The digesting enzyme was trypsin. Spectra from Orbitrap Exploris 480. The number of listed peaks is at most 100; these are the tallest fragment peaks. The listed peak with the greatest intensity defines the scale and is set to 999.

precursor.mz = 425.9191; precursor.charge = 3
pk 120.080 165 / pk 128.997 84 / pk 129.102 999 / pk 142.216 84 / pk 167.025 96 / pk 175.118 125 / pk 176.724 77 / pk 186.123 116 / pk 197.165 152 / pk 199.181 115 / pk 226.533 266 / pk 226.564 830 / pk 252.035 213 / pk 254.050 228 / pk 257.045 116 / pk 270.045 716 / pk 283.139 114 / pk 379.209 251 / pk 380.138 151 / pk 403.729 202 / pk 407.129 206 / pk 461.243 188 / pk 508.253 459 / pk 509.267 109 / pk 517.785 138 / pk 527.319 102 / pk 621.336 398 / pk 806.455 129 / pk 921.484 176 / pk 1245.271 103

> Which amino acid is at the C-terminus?
Arginine, i.e. R.

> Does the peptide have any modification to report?
Nope.

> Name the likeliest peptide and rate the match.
{"KLLDGKLEGFR": "99%"}

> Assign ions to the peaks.
508.25 → y4
621.34 → y5
379.21 → y3
403.73 → y7++
461.24 → y8++
921.48 → y8
120.08 → Imm-F
517.79 → y9++
806.46 → y7
175.12 → y1
509.27 → y9-NH3++
527.32 → b5

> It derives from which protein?
Flagellin (Ferpe_1849, H9UEF6), residues 134 to 144.

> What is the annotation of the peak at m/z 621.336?
m/z 621.336: y5, the last 5 residues (LEGFR), charge 1+.

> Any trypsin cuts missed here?
n = 2; after K1 and K6.

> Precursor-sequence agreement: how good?
With a calculated m/z of 425.9188, the error comes to +0.6 ppm.